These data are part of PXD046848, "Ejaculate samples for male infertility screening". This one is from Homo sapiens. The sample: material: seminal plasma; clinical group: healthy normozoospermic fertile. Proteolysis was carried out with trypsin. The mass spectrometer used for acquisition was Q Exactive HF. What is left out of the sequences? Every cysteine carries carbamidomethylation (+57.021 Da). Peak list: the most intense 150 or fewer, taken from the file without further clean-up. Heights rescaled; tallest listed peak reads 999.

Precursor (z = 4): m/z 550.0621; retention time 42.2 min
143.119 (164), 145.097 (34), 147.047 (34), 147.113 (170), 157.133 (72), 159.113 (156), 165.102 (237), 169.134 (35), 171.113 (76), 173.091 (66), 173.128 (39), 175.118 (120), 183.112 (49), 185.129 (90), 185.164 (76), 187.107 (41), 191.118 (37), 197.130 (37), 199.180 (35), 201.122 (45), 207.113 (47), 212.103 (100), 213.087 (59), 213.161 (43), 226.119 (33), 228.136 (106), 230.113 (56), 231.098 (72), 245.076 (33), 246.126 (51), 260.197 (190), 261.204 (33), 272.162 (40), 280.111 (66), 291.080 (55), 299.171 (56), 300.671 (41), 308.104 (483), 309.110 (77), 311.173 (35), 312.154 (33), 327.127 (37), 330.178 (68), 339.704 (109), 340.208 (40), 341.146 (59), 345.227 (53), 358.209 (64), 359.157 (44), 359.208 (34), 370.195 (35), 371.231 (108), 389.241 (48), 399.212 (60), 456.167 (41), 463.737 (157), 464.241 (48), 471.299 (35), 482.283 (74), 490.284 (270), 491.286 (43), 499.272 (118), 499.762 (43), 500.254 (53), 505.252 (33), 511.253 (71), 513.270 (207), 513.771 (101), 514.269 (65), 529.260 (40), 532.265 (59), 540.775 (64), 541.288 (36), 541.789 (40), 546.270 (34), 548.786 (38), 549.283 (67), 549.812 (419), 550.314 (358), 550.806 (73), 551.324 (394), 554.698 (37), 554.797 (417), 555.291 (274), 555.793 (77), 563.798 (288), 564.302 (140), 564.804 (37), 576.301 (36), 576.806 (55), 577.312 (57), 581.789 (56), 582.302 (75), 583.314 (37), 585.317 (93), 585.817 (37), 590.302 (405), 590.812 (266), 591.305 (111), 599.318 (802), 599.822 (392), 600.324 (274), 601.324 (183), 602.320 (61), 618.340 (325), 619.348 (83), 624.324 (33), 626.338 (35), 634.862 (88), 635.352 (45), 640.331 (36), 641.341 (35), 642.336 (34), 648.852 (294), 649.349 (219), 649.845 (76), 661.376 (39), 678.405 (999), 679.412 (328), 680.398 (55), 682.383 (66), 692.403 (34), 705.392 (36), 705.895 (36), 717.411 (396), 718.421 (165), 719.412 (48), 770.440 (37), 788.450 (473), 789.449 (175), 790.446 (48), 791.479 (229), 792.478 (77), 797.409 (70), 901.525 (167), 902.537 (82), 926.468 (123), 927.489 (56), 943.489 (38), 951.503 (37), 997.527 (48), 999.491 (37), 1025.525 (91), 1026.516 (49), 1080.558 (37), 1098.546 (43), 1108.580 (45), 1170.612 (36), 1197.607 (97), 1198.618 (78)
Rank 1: KSVRPNDEVTAVLAVQTELK (firm)
PTMs: none
Formula: C95H165N27O32
Calculated monoisotopic mass: 2196.2114 Da
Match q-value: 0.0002
From protein: Prolactin-inducible protein (PIP, P12273)
Protein's organism: Homo sapiens
Measured neutral mass: 2196.219 Da
Cleavage: one end was not made by the enzyme
Order not fixed by the main ion series: K1-S2, V3-R4, P5-N6
Identified fragments:
143.12  internal-AV-CO
145.10  internal-TA-CO
147.11  y1
157.13  internal-LA-CO
159.11  internal-SV-CO
171.11  internal-AV
173.09  internal-TA
173.13  internal-VT-CO
183.11  internal-VT-H2O
185.13  internal-LA
185.16  internal-VL-CO
187.11  internal-SV
201.12  internal-VT
212.10  internal-PN
213.09  internal-TE-H2O
213.16  internal-VL
228.14  b6³⁺
230.11  internal-QT
231.10  internal-TE
245.08  internal-DE
260.20  y2
272.16  internal-VTA
299.17  internal-AVQ
300.67  y5-H2O²⁺
327.13  internal-PND
341.15  internal-QTE-H2O
359.16  internal-QTE
359.21  y6²⁺
371.23  y3-H2O
389.24  y3
399.21  b7²⁺
463.74  b8²⁺
464.24  b8²⁺ iso1
471.30  b4
490.28  y4
491.29  y4 iso1
513.27  b9²⁺
513.77  b9²⁺ iso1
514.27  b9²⁺ iso2
554.80  b10-H2O²⁺
555.29  b10-NH3²⁺
555.79  b10-NH3²⁺ iso1
563.80  b10²⁺
564.30  b10²⁺ iso1
564.80  b10²⁺ iso2
590.30  b11-H2O²⁺
590.81  b11-NH3²⁺
599.32  b11²⁺
599.82  b11²⁺ iso1
600.32  b11²⁺ iso2
618.34  y5
619.35  y5 iso1
640.33  b12-NH3²⁺
648.85  b12²⁺
649.35  b12²⁺ iso1
649.85  b12²⁺ iso2
661.38  y18³⁺
705.39  b13²⁺
705.90  b13²⁺ iso1
717.41  y6
770.44  y7-H2O
788.45  y7
789.45  y7 iso1
790.45  y7 iso2
797.41  b7
901.53  y8
926.47  b8
1025.53  b9
1108.58  b10-H2O
1197.61  b11
1198.62  b11 iso1